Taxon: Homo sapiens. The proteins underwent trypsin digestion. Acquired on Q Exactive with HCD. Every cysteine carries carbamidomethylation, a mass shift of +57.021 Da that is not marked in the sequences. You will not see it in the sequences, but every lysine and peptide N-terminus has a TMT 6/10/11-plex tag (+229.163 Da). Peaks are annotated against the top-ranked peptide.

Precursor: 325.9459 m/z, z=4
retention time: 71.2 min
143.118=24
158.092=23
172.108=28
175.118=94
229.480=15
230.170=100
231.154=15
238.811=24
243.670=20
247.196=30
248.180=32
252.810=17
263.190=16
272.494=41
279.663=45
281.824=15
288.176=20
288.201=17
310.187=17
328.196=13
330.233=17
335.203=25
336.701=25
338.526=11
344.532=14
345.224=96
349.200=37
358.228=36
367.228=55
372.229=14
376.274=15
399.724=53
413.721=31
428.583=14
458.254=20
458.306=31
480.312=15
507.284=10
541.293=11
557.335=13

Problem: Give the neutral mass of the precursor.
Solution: The m/z less the proton mass (1.00728), all multiplied by 4, is 1299.754 Da.

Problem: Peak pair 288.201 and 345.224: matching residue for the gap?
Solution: Spacing 57.023 -> glycine (G), residue mass 57.021.

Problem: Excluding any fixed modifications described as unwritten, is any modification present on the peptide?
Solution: No modification to report.

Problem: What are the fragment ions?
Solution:
175.118 y1
288.201 y2
345.224 y3
458.306 y4
372.229 y6²⁺
458.254 y8²⁺
279.663 b3²⁺
238.811 b4³⁺
281.824 b5³⁺
507.284 b7²⁺
338.526 b7³⁺
158.092 y1-NH3
328.196 y3-NH3
541.293 b3-NH3
349.200 b4-NH3²⁺
413.721 b5-NH3²⁺
230.170 whole tag

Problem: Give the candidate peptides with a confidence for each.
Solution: RGDRELGIR
Est. probability: 0.99

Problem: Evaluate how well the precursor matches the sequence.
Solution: theoretical_mz=325.9466; error=-2.2 ppm.